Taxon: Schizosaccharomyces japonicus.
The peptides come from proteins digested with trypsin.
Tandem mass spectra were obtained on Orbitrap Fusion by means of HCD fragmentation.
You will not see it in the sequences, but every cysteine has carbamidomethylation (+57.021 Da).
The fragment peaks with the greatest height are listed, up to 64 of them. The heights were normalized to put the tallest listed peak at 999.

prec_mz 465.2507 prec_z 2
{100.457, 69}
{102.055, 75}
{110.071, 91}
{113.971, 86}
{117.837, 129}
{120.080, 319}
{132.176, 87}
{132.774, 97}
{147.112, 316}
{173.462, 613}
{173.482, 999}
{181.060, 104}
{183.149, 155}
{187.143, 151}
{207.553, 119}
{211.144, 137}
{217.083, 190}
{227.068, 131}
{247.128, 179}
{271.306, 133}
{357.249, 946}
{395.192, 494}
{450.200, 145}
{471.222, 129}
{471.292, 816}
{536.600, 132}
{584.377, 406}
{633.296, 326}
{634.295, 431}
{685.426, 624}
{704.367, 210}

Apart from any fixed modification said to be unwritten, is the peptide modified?
No reportable modification.

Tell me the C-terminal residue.
K, lysine.

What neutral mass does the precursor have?
928.487 Da, where the mass equals 2 times (m/z − 1.00728).

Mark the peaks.
y1: 147.112
y3: 357.249
y4: 471.292
y5: 584.377
y6: 685.426
b2-H2O: 227.068
a1: 102.055
a2: 217.083

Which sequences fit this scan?
* EDTLNPIK - 0.99